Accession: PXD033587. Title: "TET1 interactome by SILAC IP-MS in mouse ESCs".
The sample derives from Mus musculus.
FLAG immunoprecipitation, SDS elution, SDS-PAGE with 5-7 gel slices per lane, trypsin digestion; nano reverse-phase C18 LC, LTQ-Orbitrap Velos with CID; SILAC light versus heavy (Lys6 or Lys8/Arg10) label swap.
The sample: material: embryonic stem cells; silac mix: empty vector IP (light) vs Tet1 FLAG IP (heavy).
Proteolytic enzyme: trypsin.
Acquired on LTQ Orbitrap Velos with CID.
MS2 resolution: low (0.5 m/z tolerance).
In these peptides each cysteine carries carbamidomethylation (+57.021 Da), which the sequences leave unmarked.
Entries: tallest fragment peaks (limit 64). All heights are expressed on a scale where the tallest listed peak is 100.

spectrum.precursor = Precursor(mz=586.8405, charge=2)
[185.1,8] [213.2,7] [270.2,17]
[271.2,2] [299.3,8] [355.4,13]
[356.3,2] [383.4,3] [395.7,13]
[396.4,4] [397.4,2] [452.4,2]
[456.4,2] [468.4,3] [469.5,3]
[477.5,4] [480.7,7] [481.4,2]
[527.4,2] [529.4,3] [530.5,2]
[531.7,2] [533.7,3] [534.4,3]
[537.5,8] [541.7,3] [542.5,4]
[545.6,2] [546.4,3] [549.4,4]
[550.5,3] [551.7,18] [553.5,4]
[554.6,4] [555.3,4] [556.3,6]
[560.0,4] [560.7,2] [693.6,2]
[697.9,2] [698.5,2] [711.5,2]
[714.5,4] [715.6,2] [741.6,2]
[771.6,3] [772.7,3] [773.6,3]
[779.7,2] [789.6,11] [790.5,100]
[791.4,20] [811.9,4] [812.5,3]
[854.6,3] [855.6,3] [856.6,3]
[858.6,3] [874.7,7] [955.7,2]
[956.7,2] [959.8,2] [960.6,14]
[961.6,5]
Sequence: VIGIPEK[Label:13C(6)15N(2)]ENR[Label:13C(6)15N(4)]
Confidence: 99%
Could also be: none
Modifications: a heavy SILAC label on K7 and a heavy SILAC label on R10; Elemental formula: C38[13C]12H87N9[15N]6O16; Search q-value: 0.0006; Neutral mass: 1171.666 Da; Order taken from the database: V1-I2, E6-E8, N9-R10
Marked peaks: 213.2 -> b2, 270.2 -> b3, 299.3 -> y2, 355.4 -> a4, 383.4 -> b4, 395.7 -> y6^2+, 546.4 -> y4-H2O, 693.6 -> y5, 790.5 -> y6, 791.4 -> y6 M+1, 856.6 -> b8-H2O, 874.7 -> b8, 960.6 -> y8, 961.6 -> y8 M+1